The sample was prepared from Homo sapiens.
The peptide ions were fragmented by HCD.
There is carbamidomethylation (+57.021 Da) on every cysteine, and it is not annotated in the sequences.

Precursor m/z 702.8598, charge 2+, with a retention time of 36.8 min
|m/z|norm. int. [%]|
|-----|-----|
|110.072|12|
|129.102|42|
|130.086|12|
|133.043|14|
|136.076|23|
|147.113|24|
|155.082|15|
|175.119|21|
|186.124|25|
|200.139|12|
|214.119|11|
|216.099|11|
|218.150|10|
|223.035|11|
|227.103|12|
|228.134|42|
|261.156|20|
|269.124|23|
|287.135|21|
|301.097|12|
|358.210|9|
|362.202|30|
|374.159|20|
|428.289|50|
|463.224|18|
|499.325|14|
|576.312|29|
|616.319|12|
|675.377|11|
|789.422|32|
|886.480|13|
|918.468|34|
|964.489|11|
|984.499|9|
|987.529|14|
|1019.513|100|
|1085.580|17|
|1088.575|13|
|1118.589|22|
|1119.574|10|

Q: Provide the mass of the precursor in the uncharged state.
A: Subtract 1.00728 from the m/z and multiply the result by 2: 1403.705 Da.

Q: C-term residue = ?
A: Arginine, symbol R.

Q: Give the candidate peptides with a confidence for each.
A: {"ATNVTENVLNSSR": 0.99}

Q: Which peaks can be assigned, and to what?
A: 155.082: b2-H2O, 175.119: y1, 269.124: b3-H2O, 287.135: b3, 463.224: y4, 576.312: y5, 675.377: y6, 789.422: y7, 918.468: y8, 1019.513: y9, 1118.589: y10

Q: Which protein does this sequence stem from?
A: Glycerol-3-phosphate acyltransferase 1, mitochondrial (GPAM, Q9HCL2), residues 126 to 138.

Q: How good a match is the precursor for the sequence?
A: The m/z should be 702.8575 in theory, so the error is +3.3 ppm.

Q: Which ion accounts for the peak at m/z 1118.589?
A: m/z 1118.589 represents y10, namely the last 10 residues (VTENVLNSSR), charge 1+.

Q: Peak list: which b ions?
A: b3.